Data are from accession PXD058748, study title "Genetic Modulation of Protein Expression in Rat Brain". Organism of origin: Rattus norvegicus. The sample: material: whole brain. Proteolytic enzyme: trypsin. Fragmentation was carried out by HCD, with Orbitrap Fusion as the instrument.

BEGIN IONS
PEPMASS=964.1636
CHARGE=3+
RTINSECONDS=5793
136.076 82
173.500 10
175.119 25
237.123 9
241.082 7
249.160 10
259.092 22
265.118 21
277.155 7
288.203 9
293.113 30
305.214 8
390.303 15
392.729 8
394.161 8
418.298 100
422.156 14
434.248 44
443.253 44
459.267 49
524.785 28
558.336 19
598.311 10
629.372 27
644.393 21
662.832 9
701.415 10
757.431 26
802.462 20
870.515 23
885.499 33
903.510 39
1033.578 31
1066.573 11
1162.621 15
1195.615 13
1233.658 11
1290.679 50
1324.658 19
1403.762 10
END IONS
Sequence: [TMTpro]-LPEGTTYEEYLGAEYLQAVGNIR, 99%
Modified residues: a TMTpro tag on the N-terminus
Mass error: -1.1 ppm
Share of listed intensity explained: 84%
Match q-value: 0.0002
Precursor neutral mass: 2889.469 Da
Marked peaks:
136.08 imm. Y
175.12 y1
237.12 internal TY-CO
241.08 internal EE-H2O
249.16 internal YL-CO
259.09 internal EE
265.12 internal TY
277.16 internal YL
288.20 y2
293.11 internal YE
305.21 tag ion
390.30 a1
394.16 internal TYE
418.30 b1
422.16 internal YEE
459.27 y4
558.34 y5
629.37 y6
644.39 b3
701.42 b4
757.43 y7
802.46 b5
870.52 y8
885.50 b6-H2O
903.51 b6
1033.58 y9
1066.57 b7
1162.62 y10
1195.62 b8
1233.66 y11
1290.68 y12
1324.66 b9
1403.76 y13